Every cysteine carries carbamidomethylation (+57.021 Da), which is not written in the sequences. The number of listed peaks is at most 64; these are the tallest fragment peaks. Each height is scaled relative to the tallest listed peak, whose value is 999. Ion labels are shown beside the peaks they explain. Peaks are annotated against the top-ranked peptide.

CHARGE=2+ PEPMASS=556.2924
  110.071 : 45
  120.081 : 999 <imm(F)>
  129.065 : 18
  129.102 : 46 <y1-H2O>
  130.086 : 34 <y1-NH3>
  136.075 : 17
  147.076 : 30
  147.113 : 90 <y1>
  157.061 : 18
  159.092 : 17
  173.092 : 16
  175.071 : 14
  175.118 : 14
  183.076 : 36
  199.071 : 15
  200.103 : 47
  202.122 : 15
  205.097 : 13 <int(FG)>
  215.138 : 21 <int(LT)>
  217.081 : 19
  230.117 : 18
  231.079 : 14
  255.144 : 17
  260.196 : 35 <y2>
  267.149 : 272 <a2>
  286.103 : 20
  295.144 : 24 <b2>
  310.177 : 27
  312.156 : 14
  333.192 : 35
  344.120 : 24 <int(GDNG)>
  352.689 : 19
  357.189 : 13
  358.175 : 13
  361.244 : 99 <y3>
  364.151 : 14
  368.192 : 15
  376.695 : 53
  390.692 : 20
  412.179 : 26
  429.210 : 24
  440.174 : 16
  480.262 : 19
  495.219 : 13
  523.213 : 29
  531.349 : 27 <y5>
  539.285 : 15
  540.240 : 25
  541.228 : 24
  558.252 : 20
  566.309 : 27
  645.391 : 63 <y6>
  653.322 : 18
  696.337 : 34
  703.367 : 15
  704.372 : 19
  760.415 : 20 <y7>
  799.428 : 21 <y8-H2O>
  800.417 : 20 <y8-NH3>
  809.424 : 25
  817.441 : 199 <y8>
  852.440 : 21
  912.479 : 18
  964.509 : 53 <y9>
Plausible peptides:
- FFGDNGLTLK (0.99)
Modifications: none
Chemical formula: C52H78N12O15
Share of listed intensity explained: 67%
Cleavages seen: 8 of 9

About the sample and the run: The sample: run type: standard. Fragmentation = HCD. Material: synthetic peptides.